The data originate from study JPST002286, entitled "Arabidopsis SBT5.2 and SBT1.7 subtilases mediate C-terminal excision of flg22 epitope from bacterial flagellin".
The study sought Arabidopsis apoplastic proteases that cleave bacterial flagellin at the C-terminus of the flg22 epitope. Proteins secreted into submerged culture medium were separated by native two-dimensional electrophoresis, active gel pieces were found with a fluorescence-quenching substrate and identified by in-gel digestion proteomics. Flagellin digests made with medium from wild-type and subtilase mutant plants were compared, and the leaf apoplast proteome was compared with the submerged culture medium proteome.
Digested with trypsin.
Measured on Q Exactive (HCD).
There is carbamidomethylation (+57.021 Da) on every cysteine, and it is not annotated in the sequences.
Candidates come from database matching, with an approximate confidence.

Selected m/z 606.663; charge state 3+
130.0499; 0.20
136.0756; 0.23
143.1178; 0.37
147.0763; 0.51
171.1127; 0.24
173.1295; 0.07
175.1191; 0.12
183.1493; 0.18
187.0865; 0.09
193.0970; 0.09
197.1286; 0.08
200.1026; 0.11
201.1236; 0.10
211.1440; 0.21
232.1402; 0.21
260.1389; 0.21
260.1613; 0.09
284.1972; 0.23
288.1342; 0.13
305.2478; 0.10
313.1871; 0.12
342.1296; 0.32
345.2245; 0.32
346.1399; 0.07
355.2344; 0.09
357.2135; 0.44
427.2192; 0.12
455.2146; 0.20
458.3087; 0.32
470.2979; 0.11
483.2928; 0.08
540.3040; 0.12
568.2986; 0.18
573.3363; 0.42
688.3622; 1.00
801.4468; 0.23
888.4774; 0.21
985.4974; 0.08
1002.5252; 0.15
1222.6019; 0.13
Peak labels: 175.1191 y1, 232.1402 y2, 345.2245 y3, 458.3087 y4, 573.3363 y5, 688.3622 y6, 801.4468 y7, 888.4774 y8, 1002.5252 y9, 1222.6019 y11, 171.1127 b2, 284.1972 b3, 355.2344 b4, 483.2928 b5, 985.4974 y9-NH3, 143.1178 a2, 173.1295 int(SL-CO), 200.1026 int(AQ), 201.1236 int(SL), 313.1871 int(LAQ), 136.0756 Y immonium
Peptide call: GILAQLGYNSLDDIIGR, probability 99%
Elemental formula: C80H132N22O26 | Share of listed intensity explained: 58% | Backbone bonds with an ion: 14 of 16 | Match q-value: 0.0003 | Precursor neutral mass: 1816.967 Da | Stretches of unproven order: G1-I2, G7-Y8